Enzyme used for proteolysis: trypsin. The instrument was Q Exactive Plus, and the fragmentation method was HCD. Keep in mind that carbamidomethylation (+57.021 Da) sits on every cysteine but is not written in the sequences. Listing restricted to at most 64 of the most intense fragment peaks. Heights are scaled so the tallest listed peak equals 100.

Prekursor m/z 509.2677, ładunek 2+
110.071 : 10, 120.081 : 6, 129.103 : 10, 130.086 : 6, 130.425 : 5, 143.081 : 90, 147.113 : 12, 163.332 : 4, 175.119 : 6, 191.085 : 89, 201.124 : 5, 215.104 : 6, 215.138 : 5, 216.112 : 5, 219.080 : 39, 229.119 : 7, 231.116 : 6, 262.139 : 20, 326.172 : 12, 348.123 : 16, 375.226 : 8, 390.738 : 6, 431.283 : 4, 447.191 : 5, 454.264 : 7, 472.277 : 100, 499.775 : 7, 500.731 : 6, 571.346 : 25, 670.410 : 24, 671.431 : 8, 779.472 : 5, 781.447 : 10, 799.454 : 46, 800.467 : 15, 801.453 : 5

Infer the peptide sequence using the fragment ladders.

The neutral mass is 1016.521 Da for the 2+ precursor at m/z 509.2677.

For the y series, read from the C-terminus and start from water plus a proton (19.018):
y1 147.113: +128.095 = K
y2 262.139: +115.026 = D
y3 375.226: +113.087 = L/I
y4 472.277: +97.051 = P
y5 571.346: +99.069 = V
y6 670.410: +99.064 = V
y7 799.454: +129.044 = possibly E
Going from the last y ion to the whole peptide (MH+): 218.07 = perhaps A + M(+15.99), or M + S (order unknown)

b-ion series, N-terminus onward, starting at 1.007 (a proton):
b2 219.080: +218.073 = perhaps A + M(+15.99), or M + S (order unknown)
b3 348.123: +129.043 = possibly E
b4 447.191: +99.068 = V

So far the sequence reads [218.073 Da][129.043 Da]VVPLDK, with masses in place of the unread parts. Read L as L or I.

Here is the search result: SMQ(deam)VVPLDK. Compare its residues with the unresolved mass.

218.073 = SM (calculated 218.073)
129.043 = Q(deam) (calculated 129.043)
Its calculated mass is 1016.521 Da, and the precursor gives 1016.521.

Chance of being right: 0.99
Marked peaks:
- 147.11: y1
- 262.14: y2
- 375.23: y3
- 472.28: y4
- 571.35: y5
- 670.41: y6
- 799.45: y7
- 219.08: b2
- 348.12: b3
- 447.19: b4
- 129.10: y1-18
- 130.09: y1-17
- 454.26: y4-18
- 781.45: y7-18
- 191.09: a2
- 201.12: internal Q(deam)V-28
- 229.12: internal Q(deam)V
- 326.17: internal PLD